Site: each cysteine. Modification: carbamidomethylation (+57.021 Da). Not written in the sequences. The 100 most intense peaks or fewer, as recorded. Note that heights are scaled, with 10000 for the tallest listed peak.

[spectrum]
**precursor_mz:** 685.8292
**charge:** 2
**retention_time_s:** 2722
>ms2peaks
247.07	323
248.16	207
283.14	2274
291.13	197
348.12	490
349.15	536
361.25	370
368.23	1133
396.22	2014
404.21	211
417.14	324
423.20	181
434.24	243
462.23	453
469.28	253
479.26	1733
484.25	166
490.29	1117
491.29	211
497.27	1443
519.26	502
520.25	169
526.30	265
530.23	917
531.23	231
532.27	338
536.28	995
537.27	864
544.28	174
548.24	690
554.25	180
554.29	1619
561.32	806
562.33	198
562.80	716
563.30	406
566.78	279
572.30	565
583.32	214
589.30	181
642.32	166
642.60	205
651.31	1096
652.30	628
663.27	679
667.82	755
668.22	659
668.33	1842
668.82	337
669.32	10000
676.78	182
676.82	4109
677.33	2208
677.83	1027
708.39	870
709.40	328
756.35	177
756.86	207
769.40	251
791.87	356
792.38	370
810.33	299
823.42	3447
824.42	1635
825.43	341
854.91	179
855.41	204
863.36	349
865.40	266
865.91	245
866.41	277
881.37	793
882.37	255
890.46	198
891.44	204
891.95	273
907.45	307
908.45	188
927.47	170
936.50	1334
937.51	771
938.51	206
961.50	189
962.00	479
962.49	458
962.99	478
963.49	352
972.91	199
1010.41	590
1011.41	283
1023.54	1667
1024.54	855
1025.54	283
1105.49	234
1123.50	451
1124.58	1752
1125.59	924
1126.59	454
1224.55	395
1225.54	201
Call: N(deam)MTSLDFAEITK
Conf.: 99%
Mods: deamidation on N1 | Calculated monoisotopic mass: 1369.6435 Da | Explained intensity: 47% | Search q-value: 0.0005 | Residues the ladder does not order: N1-M2
Peak assignments: y2+ +TK at 248.16, y3+ +I at 361.25, y4+ +E at 490.29, y5+ +A at 561.32, y6+ +F at 708.39, y7+ +D at 823.42, y8+ +L at 936.50, y9+ +S at 1023.54, y10+ +T at 1124.58, y10++ at 562.80, b2+ +N(deam)M at 247.07, b3+ +T at 348.12, b5+ +SL at 548.24, b6+ +D at 663.27, b7+ +F at 810.33, b8+ +A at 881.37, b9+ +E at 1010.41, b10+ +I at 1123.50, b11+ +T at 1224.55, b4-H2O+ at 417.14, b5-H2O+ at 530.23, b8-H2O+ at 863.36, b10-H2O+ at 1105.49, a5+ at 520.25, precursor-H2O++ at 676.82, y4+ isotope at 491.29, b5-H2O+ isotope at 531.23, y5+ isotope at 562.33, y10++ isotope at 563.30, precursor-H2O++ isotope at 677.33, precursor-H2O++ 2nd isotope at 677.83, y6+ isotope at 709.40, y7+ isotope at 824.42, y7+ 2nd isotope at 825.43, b8+ isotope at 882.37, y8+ isotope at 937.51, y8+ 2nd isotope at 938.51, b9+ isotope at 1011.41, y9+ isotope at 1024.54, y9+ 2nd isotope at 1025.54, y10+ isotope at 1125.59, y10+ 2nd isotope at 1126.59, b11+ isotope at 1225.54

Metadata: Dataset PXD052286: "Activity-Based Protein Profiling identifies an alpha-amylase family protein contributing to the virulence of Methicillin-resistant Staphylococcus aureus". The sample under study is from Staphylococcus aureus. Sample details: strain: USA300 JE2; material: cells; medium: tryptic soy agar with 100 mM MgCl2; time: 24 h growth; extract: streptavidin enrichment of probe-labelled proteins. The proteins had been digested by trypsin. For these measurements the instrument was LTQ Orbitrap and fragmentation was done by CID.